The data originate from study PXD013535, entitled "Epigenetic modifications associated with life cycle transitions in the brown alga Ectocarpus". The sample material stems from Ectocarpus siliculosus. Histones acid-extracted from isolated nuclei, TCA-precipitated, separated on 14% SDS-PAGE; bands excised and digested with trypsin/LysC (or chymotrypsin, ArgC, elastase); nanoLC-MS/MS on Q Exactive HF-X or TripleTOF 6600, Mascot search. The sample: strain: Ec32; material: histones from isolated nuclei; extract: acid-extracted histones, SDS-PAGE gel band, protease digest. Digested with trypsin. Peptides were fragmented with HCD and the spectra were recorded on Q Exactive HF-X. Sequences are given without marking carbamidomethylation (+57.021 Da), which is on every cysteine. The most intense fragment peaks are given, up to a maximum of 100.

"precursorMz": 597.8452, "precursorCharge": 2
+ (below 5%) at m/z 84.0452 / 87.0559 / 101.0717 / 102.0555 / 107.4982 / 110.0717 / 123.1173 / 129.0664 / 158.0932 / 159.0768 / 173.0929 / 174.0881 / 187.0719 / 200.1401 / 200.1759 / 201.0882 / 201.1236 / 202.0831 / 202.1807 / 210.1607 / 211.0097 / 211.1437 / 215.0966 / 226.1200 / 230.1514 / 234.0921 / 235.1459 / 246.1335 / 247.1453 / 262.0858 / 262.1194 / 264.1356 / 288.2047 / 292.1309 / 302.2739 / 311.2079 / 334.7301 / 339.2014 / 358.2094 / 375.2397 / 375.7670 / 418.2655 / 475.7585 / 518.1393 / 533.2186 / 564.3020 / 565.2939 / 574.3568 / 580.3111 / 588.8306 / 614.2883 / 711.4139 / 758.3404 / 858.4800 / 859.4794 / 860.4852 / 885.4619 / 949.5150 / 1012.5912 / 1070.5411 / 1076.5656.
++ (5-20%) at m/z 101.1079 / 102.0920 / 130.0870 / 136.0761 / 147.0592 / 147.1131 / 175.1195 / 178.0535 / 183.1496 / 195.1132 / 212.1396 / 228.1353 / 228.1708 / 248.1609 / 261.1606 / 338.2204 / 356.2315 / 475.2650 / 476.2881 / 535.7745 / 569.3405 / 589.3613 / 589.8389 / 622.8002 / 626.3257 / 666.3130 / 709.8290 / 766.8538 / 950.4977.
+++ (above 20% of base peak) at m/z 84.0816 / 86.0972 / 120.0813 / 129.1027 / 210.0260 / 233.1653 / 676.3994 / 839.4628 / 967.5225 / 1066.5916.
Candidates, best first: {"KVQYSLTSIR": "almost certain, 99%"}
Molecular formula: C53H91N15O16
Monoisotopic mass: 1193.6768 Da
Precursor error: -0.8 ppm
Share of listed intensity explained: 41%
Bond coverage: 9 of 9
From protein: 40S ribosomal protein S18 (Esi_0174_0006, D8LGL2)
Position in protein: 65-74
Taxon: Ectocarpus siliculosus
Precursor neutral mass: 1193.676 Da
Order taken from the database: none
Peaks accounted for:
175.1195: y1
288.2047: y2
375.2397: y3
476.2881: y4
589.3613: y5
676.3994: y6
839.4628: y7
967.5225: y8
1066.5916: y9
228.1708: b2
356.2315: b3
158.0932: y1-NH3
358.2094: y3-NH3
949.5150: y8-H2O
950.4977: y8-NH3
475.2650: y8-H2O++
210.1607: b2-H2O
211.1437: b2-NH3
338.2204: b3-H2O
339.2014: b3-NH3
101.1079: a1
200.1759: a2
84.0452: imm. Q-NH3
84.0816: imm. K-NH3
86.0972: imm. L/I
101.0717: imm. Q
136.0761: imm. Y